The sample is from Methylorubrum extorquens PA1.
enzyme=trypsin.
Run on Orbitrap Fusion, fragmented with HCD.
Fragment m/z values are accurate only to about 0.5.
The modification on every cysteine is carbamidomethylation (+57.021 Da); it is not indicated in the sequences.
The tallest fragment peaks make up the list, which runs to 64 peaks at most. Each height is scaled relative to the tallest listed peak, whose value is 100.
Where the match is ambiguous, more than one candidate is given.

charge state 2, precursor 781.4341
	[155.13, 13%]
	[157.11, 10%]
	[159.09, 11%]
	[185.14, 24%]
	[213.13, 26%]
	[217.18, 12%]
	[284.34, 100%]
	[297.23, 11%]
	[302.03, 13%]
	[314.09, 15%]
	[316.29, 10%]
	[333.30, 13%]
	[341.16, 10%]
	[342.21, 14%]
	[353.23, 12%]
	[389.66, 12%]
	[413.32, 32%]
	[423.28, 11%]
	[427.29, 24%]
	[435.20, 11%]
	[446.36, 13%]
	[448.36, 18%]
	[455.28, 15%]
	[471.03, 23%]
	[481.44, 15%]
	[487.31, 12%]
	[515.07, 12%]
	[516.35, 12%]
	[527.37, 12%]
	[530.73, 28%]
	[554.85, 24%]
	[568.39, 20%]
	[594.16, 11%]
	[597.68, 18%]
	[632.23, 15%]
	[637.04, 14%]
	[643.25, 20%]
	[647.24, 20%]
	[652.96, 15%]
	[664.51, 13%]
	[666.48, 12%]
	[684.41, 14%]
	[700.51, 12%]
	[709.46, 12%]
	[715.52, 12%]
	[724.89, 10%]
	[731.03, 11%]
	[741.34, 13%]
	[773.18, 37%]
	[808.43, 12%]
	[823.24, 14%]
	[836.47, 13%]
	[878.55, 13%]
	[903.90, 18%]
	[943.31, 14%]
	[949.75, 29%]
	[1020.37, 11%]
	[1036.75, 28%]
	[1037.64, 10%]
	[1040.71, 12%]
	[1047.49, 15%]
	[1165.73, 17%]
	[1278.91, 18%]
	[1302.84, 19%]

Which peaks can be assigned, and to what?
a2 = 185.14 | b2 = 213.13 | b3 = 284.34 | y3-NH3 = 316.29 | y3 = 333.30 | y4 = 446.36 | b7 = 684.41 | y8 = 878.55 | y9 = 949.75 | y10 = 1036.75 | y10 isotope = 1037.64 | y11 = 1165.73 | y12 = 1278.91

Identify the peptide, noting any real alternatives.
1. VLALESAVFDALSAR 99%